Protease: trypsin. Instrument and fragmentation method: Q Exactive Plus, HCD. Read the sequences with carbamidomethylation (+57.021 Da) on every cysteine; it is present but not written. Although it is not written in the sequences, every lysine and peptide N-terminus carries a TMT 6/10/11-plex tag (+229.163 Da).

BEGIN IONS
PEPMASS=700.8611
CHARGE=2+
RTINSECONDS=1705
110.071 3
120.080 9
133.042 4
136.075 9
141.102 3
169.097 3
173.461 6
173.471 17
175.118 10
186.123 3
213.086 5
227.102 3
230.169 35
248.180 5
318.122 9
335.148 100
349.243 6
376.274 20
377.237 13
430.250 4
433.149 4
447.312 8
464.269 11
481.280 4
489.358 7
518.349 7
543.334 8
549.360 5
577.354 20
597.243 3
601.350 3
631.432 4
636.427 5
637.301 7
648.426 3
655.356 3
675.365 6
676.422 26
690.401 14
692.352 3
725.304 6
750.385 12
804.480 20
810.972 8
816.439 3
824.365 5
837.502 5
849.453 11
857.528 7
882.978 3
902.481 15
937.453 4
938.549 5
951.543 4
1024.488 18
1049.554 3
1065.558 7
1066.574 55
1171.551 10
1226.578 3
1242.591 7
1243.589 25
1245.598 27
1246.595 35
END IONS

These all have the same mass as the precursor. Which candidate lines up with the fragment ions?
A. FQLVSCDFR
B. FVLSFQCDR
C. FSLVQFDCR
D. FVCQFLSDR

The answer is C, FSLVQFDCR.

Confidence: 99%
Identified fragments:
y1+	175.118
y2+	335.148
y4+	597.243
y5+	725.304
y6+	824.365
y7+	937.453
y8+	1024.488
b1+	377.237
b2+	464.269
b3+	577.354
b4+	676.422
b5+	804.480
b6+	951.543
b7+	1066.574
y2-NH3+	318.122
y3-NH3+	433.149
b7-NH3+	1049.554
a1+	349.243
a3+	549.360
a4+	648.426
prec-NH3++	692.352
imm(F)	120.080
imm(C(cam))	133.042
cleaved tag	230.169